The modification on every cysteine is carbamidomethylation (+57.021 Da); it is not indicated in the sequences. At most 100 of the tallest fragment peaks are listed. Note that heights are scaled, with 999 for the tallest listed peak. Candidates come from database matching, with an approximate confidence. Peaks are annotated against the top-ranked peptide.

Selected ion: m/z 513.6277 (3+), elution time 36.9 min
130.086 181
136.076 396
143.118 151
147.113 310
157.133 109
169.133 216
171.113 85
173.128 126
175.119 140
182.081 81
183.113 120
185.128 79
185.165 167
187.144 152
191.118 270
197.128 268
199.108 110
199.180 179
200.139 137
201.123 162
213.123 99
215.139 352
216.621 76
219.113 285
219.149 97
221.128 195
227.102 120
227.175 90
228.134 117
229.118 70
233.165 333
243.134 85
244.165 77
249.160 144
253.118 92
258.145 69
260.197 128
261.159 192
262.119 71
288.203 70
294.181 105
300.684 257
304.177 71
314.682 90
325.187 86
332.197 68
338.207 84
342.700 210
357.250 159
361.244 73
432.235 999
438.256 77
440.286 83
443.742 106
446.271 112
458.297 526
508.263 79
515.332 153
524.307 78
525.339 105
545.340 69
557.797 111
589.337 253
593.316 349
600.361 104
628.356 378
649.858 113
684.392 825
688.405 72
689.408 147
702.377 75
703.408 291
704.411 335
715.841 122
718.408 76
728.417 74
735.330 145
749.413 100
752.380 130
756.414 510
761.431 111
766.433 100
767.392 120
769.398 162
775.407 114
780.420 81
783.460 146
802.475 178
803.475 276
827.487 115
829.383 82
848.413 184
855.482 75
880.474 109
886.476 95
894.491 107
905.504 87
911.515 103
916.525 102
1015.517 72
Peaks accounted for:
| m/z | ion |
|---|---|
| 147.11 | y1 +K |
| 260.20 | y2 +I |
| 361.24 | y3 +T |
| 458.30 | y4 +P |
| 684.39 | y6 +PE |
| 342.70 | y6 2+ |
| 783.46 | y7 +V |
| 911.52 | y8 +Q |
| 304.18 | b2 +RF |
| 432.24 | b3 +Q |
| 216.62 | b3 2+ |
| 628.36 | b5 +PV |
| 314.68 | b5 2+ |
| 756.41 | b6 +Q |
| 855.48 | b7 +V |
| 130.09 | y1-NH3 |
| 440.29 | y4-H2O |
| 766.43 | y7-NH3 |
| 894.49 | y8-NH3 |
| 600.36 | a5 |
| 728.42 | a6 |
| 827.49 | a7 |
| 325.19 | QPV internal |
Peptide matches:
1. RFQPVQVPEPTIK - almost certain, 99%
Molecular formula: C71H115N19O19
Mass error: -0.3 ppm
Share of listed intensity explained: 33%
Bonds covered: 9 of 12
Neutral mass: 1537.861 Da

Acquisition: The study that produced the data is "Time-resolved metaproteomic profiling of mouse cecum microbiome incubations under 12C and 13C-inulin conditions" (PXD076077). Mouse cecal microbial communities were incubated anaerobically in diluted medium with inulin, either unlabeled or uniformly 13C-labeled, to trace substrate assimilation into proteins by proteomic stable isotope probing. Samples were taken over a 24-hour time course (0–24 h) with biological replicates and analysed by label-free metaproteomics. Cleavage enzyme: trypsin. Instrument used: Orbitrap Fusion. Fragmentation used: HCD.